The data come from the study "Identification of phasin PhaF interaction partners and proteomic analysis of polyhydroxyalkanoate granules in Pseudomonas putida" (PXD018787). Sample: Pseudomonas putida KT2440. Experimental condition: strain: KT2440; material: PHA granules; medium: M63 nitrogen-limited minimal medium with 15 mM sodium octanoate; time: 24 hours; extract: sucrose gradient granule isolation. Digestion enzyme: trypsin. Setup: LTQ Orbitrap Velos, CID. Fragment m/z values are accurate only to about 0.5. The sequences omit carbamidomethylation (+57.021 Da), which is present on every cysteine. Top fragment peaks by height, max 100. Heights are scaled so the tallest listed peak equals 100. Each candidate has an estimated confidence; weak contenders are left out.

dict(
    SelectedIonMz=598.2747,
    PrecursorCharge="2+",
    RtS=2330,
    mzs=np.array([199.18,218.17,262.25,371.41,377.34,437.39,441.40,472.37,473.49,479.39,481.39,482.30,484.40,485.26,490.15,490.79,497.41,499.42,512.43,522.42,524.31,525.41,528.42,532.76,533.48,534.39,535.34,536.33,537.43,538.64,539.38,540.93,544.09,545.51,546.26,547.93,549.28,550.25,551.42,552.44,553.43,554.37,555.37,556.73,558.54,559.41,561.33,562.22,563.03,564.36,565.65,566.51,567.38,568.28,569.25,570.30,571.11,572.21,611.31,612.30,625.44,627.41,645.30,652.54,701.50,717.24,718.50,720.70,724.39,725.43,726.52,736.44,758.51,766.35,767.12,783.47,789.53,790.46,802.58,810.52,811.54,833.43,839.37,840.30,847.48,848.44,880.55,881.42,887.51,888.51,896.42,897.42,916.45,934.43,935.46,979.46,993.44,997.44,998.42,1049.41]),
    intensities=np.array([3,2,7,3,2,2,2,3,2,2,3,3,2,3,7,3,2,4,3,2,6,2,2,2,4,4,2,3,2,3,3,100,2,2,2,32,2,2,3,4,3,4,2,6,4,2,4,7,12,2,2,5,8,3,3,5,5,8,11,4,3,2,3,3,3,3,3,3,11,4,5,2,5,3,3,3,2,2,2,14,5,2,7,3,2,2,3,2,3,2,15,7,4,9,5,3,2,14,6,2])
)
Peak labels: 262.25 (y2) | 377.34 (y3) | 524.31 (y4) | 611.31 (y5) | 724.39 (y6) | 839.37 (y7) | 896.42 (y8) | 997.44 (y9) | 547.93 (y10^2) | 199.18 (b2) | 934.43 (b9) | 979.46 (y9-18) | 567.38 (b6-18) | 916.45 (b9-18) | 525.41 (y4 M+1) | 568.28 (b6-18 M+1) | 612.30 (y5 M+1) | 725.43 (y6 M+1) | 840.30 (y7 M+1) | 897.42 (y8 M+1) | 935.46 (b9 M+1) | 998.42 (y9 M+1)
Peptide call: TPTGDLSFDDK
Est. probability: 0.99
PTMs: none
Molecular formula: C51H78N12O21
Calculated mass: 1194.5404 Da
Explained intensity: 32%
Bond coverage: 9 of 10
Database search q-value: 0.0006
Protein: Branched-chain amino acids ABC transporter-periplasmic leucine binding subunit (livK, Q88NR4)
Residues: 336-346
Taxon: Pseudomonas putida